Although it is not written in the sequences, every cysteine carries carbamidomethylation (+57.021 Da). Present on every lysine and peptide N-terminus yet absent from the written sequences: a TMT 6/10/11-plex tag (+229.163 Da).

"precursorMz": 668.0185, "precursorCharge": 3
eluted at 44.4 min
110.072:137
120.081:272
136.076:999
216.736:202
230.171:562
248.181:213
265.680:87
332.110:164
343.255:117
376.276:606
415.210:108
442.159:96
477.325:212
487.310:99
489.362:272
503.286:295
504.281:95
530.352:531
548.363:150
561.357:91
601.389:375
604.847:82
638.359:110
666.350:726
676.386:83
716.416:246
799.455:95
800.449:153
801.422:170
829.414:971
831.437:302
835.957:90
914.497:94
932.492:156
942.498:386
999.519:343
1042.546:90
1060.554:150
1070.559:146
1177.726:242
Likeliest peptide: unknown
Neutral mass: 2001.034 Da

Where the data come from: Sample origin: Rattus norvegicus. Sample conditions: material: adenohypophysis; multiplexed conditions: negative control and GnRH (gonadorelin) treated. The proteins underwent trypsin digestion. MS instrument: Q Exactive HF | fragmentation: HCD.